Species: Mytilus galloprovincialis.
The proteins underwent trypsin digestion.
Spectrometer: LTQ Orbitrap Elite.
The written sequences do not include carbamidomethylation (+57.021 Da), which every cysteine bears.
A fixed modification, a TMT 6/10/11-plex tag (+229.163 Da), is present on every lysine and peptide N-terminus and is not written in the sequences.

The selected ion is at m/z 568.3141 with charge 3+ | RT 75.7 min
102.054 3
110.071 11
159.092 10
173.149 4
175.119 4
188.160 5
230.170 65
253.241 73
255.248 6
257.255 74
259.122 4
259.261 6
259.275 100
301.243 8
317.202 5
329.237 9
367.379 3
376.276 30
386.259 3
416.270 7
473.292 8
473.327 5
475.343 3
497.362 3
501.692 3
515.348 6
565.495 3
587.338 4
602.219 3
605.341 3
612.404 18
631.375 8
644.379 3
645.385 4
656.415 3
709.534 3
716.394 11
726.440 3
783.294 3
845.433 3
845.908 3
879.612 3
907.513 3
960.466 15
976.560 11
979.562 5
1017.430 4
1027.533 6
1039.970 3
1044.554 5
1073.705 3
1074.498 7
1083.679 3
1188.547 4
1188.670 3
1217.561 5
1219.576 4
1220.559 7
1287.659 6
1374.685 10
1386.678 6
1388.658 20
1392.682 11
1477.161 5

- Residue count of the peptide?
  11 amino acid residues.

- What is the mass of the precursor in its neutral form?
  1701.920 Da, which is the difference m/z − 1.00728 multiplied by 3.

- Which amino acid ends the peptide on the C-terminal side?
  Lysine, written K.

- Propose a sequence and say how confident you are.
  VSGWGEDNPRK
Chance of being right: 0.99

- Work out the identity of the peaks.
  [(230.170, "whole tag"), (376.276, "y1"), (612.404, "y3-NH3"), (960.466, "b7"), (716.394, "b5"), (159.092, "imm W"), (1374.685, "y10"), (329.237, "b1"), (473.292, "b3"), (301.243, "a1"), (1074.498, "b8"), (416.270, "b2"), (515.348, "y2-NH3"), (1027.533, "y7-NH3"), (1287.659, "y9"), (1044.554, "y7"), (102.054, "imm E"), (845.433, "b6"), (726.440, "y4-NH3")]

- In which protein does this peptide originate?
  Intraflagellar transport protein 43 (MGAL_10B088271, A0A8B6H4N7), residues 67 to 77.